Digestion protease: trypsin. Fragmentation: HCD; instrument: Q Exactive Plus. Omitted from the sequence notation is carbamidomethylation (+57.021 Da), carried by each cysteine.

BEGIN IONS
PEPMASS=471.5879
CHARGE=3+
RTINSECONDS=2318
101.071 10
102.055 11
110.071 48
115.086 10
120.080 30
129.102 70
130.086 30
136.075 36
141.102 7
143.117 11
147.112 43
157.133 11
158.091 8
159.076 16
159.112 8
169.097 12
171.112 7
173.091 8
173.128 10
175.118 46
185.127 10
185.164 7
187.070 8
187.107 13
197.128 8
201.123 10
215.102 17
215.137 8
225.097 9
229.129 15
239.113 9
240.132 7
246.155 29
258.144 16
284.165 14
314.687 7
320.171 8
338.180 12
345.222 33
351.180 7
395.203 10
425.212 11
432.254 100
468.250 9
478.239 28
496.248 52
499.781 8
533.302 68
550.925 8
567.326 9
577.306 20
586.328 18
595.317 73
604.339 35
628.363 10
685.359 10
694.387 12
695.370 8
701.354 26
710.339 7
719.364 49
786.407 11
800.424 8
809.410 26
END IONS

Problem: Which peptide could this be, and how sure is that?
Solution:
#1 VTHSAVVN[+0.9840]ATSVAR (very strong, 99%)

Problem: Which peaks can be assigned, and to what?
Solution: y1 +R 175.118; y2 +A 246.155; y3 +V 345.222; y4 +S 432.254; y5 +T 533.302; y6 +A 604.339; y7 +N[+0.9840] 719.364; b2 +VT 201.123; b3 +H 338.180; b4 +S 425.212; b5 +A 496.248; b6 +V 595.317; b7 +V 694.387; b8 +N[+0.9840] 809.410; y1-17 158.091; y2-17 229.129; y6-18 586.328; y7-18 701.354; y7-18^2+ 351.180; y8-18 800.424; b3-18 320.171; b5-18 478.239; b6-18 577.306; a2 173.128; a6 567.326; internal AV-28 143.117; internal SA 159.076; internal SV-28 159.112; internal SV-18 169.097; internal AV 171.112; internal AT 173.091; internal N[+0.9840]A 187.070; internal SV 187.107; internal VN[+0.9840] 215.102; internal HS 225.097; internal TH 239.113; internal SAV-18 240.132; internal SAV 258.144; internal HSAV 395.203; immonium H 110.071

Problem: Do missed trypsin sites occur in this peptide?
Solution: No site was missed.

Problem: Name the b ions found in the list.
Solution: b2, b3, b4, b5, b6, b7 and b8.

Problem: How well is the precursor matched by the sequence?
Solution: The theoretical value, m/z 471.5879, yields a relative error of -0.1 ppm.

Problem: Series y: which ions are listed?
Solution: y1, y2, y3, y4, y5, y6 and y7.